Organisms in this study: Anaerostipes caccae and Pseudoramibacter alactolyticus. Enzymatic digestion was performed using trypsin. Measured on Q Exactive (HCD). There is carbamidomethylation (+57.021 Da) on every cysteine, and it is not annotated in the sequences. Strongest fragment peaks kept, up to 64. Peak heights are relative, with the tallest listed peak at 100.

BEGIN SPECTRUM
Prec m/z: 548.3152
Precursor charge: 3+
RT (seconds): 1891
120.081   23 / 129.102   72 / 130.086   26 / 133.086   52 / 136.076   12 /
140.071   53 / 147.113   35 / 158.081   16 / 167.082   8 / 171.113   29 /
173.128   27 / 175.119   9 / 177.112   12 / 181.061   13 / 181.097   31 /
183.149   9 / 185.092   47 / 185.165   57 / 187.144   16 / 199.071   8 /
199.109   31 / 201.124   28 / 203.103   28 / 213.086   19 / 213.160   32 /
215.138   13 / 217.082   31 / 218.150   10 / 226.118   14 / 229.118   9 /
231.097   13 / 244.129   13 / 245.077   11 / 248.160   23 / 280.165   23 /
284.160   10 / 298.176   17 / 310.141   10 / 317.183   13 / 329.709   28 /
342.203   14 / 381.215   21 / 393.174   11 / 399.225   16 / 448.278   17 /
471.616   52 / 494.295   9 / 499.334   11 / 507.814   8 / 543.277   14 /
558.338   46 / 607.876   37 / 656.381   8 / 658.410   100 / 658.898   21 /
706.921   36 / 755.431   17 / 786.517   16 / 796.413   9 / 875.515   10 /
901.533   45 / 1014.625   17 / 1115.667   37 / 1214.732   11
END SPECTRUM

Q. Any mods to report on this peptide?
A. None.

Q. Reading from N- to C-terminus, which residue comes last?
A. Lysine [K].

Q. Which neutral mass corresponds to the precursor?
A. Subtract 1.00728 from the m/z and multiply the result by 3: 1641.924 Da.

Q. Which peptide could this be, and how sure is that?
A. ETPTVTIDKPISLTK 0.99

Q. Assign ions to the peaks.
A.
- 129.102: y_1-H2O
- 130.086: y_1-NH3
- 147.113: y_1
- 203.103: a_2
- 213.086: b_2-H2O
- 231.097: b_2
- 248.160: y_2
- 280.165: internal PTV-H2O
- 298.176: internal PTV
- 310.141: b_3-H2O
- 329.709: y_6^2+
- 399.225: internal TPTV
- 448.278: y_4
- 471.616: y_13^3+
- 507.814: y_9^2+
- 558.338: y_10^2+
- 607.876: y_11^2+
- 658.410: y_6
- 706.921: y_13^2+
- 786.517: y_7
- 901.533: y_8
- 1014.625: y_9
- 1115.667: y_10
- 1214.732: y_11